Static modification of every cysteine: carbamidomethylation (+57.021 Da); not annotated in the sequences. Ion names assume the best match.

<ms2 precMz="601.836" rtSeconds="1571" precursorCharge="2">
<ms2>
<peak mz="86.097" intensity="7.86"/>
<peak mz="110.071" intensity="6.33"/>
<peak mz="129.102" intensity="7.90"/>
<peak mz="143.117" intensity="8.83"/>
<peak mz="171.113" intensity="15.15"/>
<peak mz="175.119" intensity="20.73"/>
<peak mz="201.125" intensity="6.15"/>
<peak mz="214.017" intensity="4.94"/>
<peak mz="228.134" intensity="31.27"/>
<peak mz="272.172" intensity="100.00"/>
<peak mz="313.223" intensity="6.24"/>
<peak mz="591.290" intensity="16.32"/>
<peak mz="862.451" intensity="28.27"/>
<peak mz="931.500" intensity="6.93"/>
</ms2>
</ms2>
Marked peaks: 175.119 is y1 +R, 272.172 is y2 +P, 862.451 is y7, 171.113 is b2 +VA, 228.134 is b3 +G, 931.500 is b9, 143.117 is a2, 591.290 is internal-PLQHD, 86.097 is L/I immonium, 110.071 is H immonium
Rank 1: VAGLPLQHDPR
Est. probability: 0.99
Mods: none
Elemental formula: C53H87N17O15
Theoretical neutral mass: 1201.6568 Da
Explained intensity: 91%
Backbone bonds with an ion: 5 of 10
Observed mass: 1201.657 Da
Residues whose order the peaks leave open: V1-A2, P5-D9

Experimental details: Species: Microbacterium sp. Experimental condition: strain: HG3. Digestion of the proteins employed trypsin. MS used: Q Exactive HF.